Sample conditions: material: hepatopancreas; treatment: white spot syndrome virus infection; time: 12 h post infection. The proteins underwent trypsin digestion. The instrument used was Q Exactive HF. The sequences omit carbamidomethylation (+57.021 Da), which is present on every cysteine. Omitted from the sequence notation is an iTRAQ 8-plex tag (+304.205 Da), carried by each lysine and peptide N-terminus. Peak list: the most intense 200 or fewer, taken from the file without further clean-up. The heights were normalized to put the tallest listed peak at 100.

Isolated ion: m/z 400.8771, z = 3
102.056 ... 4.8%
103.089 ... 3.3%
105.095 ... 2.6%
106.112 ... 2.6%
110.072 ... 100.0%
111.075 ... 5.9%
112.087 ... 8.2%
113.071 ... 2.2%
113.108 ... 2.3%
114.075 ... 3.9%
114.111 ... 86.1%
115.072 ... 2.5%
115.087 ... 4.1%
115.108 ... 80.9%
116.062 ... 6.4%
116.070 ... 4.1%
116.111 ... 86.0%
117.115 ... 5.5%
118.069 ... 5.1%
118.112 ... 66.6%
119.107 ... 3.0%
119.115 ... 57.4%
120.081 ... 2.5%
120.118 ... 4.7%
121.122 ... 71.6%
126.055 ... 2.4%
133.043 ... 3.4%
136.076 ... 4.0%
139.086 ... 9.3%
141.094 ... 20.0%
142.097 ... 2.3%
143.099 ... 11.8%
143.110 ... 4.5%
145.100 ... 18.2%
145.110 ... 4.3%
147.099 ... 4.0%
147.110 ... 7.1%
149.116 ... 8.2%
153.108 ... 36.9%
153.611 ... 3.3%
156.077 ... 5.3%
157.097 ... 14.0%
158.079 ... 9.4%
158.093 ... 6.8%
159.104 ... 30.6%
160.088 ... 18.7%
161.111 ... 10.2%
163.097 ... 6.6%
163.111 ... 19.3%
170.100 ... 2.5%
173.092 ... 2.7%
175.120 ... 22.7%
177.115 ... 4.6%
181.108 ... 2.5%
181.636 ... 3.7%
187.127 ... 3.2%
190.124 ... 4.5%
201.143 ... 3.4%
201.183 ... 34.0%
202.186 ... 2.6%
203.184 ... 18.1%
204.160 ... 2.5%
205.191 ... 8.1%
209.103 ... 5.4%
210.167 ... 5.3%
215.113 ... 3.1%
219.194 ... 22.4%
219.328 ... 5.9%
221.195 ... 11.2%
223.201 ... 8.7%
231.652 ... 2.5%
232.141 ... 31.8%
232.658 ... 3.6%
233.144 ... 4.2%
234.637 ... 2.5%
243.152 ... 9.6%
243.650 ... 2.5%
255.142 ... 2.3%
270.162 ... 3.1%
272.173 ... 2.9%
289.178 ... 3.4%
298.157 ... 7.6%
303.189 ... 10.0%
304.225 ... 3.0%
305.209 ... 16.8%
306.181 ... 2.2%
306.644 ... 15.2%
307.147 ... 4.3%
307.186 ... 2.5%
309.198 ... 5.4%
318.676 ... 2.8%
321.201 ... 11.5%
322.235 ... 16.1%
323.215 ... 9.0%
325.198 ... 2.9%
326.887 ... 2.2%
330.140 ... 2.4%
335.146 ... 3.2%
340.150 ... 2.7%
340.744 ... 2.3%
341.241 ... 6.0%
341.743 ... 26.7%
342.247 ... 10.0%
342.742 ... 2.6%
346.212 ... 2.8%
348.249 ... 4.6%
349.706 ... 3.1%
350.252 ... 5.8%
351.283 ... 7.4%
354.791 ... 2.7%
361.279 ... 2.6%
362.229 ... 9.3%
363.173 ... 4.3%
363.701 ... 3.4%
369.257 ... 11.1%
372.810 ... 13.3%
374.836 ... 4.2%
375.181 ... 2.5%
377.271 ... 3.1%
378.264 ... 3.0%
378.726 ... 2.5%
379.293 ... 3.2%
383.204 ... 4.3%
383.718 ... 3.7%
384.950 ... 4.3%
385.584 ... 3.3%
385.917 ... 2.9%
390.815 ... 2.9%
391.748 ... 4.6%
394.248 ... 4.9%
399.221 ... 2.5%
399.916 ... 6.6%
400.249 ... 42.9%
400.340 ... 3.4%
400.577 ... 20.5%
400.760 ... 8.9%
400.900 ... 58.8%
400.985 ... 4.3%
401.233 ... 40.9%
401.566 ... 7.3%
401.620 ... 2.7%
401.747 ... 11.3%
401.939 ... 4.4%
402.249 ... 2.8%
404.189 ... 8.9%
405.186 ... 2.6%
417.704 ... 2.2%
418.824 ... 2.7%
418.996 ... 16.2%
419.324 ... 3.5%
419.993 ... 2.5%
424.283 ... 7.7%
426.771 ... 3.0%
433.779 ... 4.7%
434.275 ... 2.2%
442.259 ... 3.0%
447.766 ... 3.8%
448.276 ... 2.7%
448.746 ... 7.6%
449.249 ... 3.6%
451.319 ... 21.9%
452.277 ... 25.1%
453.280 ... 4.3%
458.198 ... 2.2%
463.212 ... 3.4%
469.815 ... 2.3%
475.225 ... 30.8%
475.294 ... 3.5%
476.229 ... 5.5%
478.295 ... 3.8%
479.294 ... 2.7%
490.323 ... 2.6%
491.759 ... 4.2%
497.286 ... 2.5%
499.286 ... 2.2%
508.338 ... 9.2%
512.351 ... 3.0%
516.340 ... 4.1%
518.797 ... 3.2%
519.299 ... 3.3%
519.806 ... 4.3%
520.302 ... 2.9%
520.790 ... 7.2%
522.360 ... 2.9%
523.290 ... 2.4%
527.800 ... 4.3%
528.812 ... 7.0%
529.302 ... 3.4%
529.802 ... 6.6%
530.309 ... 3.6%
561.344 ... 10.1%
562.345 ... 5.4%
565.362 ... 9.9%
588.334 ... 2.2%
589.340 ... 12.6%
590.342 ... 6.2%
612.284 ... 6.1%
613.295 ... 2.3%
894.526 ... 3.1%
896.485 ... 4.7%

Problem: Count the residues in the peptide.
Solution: Residue count: 8.

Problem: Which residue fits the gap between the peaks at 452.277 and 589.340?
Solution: The interval measures 137.063 and matches histidine (H), residue mass 137.059.

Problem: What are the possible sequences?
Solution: FHHAGDGR
Probability: 99%

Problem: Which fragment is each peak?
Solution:
ion	m/z
y1	175.12
y2	232.14
y4	404.19
y5	475.23
y6	612.28
y6++	306.64
y7++	375.18
b1	452.28
b2	589.34
b3++	363.70
b4++	399.22
y1-NH3	158.09
y2-NH3	215.11
y3-NH3	330.14
y5-NH3	458.20
a1	424.28
a2	561.34
H immonium	110.07
R-NH3 immonium	112.09
reporter ion	113.11
reporter ion	114.11
reporter ion	115.11
reporter ion	116.11
reporter ion	117.12
reporter ion	118.11
reporter ion	119.11
reporter ion	119.12
reporter ion	120.12
reporter ion	121.12
H immonium isotope	111.08
y2 isotope	233.14
y6++ isotope	307.15
b1 isotope	453.28
y5 isotope	476.23
a2 isotope	562.35
b2 isotope	590.34

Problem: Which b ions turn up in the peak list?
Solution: b1, b2, b3 and b4.

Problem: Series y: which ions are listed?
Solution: y1, y2, y4, y5, y6 and y7.